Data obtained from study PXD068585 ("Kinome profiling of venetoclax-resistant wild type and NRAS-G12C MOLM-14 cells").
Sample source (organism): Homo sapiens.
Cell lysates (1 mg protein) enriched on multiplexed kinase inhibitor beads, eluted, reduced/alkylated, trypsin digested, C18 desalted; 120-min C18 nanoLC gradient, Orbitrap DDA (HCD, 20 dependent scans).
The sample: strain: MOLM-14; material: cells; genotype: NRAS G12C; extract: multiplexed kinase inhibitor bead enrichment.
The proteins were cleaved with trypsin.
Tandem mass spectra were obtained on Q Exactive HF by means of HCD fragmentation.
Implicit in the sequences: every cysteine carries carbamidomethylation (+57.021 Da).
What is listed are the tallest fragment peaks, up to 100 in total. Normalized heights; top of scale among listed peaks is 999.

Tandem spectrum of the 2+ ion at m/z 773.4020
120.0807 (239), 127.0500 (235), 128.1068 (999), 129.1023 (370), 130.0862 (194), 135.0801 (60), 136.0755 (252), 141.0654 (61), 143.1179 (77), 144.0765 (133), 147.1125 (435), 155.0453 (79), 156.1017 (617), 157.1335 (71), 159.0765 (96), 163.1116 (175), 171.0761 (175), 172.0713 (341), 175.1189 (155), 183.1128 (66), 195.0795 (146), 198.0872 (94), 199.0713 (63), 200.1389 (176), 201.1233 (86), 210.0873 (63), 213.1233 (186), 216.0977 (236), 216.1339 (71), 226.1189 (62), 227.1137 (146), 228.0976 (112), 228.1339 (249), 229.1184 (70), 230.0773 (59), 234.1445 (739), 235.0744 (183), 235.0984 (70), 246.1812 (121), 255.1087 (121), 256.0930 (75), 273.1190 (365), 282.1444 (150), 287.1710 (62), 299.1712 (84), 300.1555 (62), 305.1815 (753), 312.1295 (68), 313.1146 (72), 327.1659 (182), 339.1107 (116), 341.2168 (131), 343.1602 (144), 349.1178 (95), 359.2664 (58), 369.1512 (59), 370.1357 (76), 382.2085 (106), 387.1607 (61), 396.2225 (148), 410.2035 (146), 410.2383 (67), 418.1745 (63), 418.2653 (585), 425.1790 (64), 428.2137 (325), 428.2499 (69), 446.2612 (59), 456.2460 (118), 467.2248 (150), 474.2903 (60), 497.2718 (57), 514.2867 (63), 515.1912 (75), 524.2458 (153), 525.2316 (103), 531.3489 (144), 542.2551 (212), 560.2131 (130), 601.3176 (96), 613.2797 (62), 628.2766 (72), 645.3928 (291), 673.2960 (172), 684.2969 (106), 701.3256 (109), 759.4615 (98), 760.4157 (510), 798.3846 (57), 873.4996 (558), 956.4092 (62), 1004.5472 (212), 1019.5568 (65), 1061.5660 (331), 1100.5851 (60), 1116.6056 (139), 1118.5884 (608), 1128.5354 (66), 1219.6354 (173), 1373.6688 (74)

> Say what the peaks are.
147.1125 y1, 234.1445 y2, 305.1815 y3, 418.2653 y4, 531.3489 y5, 645.3928 y6, 760.4157 y7, 873.4996 y8, 1004.5472 y9, 1061.5660 y10, 1118.5884 y11, 1219.6354 y12, 156.1017 b1, 213.1233 b2, 327.1659 b3, 428.2137 b4, 542.2551 b6, 673.2960 b7, 1128.5354 b11, 129.1023 y1-H2O, 130.0862 y1-NH3, 216.1339 y2-H2O, 287.1710 y3-H2O, 428.2499 y8-H2O 2+, 1100.5851 y11-H2O, 601.3176 y12-H2O 2+, 1373.6688 y14-NH3, 410.2035 b4-H2O, 467.2248 b5-H2O, 524.2458 b6-H2O, 525.2316 b6-NH3, 128.1068 a1, 299.1712 a3, 141.0654 internal TG-H2O, 144.0765 internal GN-CO, 159.0765 internal TG, 172.0713 internal GN, 198.0872 internal NT-H2O, 200.1389 internal NI-CO, 201.1233 internal LD-CO, 216.0977 internal NT, 228.1339 internal NI, 229.1184 internal LD, 230.0773 internal DN, 255.1087 internal GNT-H2O, 273.1190 internal GNT, 341.2168 internal NIL, 343.1602 internal LDN, 456.2460 internal LDNI

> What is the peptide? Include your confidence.
[Acetyl]-IGNTGGMLDNILASK (very likely)

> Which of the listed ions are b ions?
b1, b2, b3, b4, b6, b7 and b11.

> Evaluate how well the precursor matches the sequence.
Theoretical m/z = 773.4007, thus error = +1.7 ppm.

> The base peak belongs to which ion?
The ion a1 accounts for m/z 128.1068: the first residue (I), charge 1+, minus CO.